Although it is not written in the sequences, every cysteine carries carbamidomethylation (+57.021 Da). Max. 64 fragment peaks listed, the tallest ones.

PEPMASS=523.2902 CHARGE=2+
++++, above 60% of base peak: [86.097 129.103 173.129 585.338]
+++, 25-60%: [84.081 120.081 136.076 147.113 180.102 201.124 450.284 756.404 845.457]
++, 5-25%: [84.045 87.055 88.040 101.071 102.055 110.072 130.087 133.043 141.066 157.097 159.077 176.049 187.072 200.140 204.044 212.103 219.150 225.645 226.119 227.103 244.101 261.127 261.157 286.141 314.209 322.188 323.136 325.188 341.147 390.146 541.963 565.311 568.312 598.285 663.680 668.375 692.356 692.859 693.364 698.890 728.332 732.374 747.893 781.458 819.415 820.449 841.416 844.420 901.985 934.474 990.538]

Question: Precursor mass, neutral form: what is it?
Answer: With 1.00728 as the proton mass, (m/z − 1.00728) × 2 = 1044.566 Da.

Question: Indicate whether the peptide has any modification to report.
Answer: Yes. Modification entry: oxidation on M4.

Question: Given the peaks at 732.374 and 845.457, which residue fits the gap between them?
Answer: It works out to 113.083, which fits leucine or isoleucine (L/I) (residue mass 113.084).

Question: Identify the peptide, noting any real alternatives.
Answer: SILM[Oxidation]PNLNK, 0.99

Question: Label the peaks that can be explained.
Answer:
mz,ion
173.129,a2
129.103,y1-H2O
585.338,y5
86.097,imm. L/I
201.124,b2
84.081,imm. K-NH3
147.113,y1
845.457,y7
732.374,y6
781.458,y7-CH4SO
314.209,b3
130.087,y1-NH3
325.188,PNL internal
87.055,imm. N
568.312,y5-NH3
261.157,y2
668.375,y6-CH4SO

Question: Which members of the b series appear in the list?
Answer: b2 and b3.